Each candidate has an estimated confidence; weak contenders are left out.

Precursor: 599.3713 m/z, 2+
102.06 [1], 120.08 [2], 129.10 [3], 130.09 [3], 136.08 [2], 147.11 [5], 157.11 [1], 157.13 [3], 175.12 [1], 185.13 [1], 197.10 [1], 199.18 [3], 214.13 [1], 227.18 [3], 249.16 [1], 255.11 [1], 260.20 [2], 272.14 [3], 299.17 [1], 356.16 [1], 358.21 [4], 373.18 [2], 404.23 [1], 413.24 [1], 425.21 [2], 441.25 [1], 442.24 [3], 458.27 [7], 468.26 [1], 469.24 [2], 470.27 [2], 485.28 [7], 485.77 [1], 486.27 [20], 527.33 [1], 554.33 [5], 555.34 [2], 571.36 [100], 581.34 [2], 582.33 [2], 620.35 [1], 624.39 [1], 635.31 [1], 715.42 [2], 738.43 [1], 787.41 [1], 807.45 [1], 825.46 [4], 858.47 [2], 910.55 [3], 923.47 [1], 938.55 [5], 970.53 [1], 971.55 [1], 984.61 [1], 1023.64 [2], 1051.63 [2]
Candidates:
* GRPSLINSLIK: 0.90
Modifications: none; Theoretical neutral mass: 1196.7241 Da; Error: +3.3 ppm; Explained intensity: 16%; Backbone bonds with an ion: 6 of 10; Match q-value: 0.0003; Protein: Probable kynurenine--oxoglutarate transaminase BNA3 (BNA3, P47039); Residues: 93-103; Organism: Saccharomyces cerevisiae; Measured neutral mass: 1196.728 Da; Order not fixed by the main ion series: G1-R2, P3-I6
Ion assignments: y1-H2O = 129.10, y1-NH3 = 130.09, y1 = 147.11, b2-NH3 = 197.10, b2 = 214.13, y2 = 260.20, b8-H2O(2+) = 404.23, b8(2+) = 413.24, b6 = 624.39, b7 = 738.43, b8-H2O = 807.45, b8 = 825.46, a9 = 910.55, b9 = 938.55, y9 = 984.61, a10 = 1023.64, b10 = 1051.63

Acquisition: Sample organism: Saccharomyces cerevisiae. Sample details: material: mitochondria; genotype: fmp40 deletion; method: Orbitrap Exploris 480, DDA positive mode. The digesting enzyme was trypsin. Fragmentation: HCD.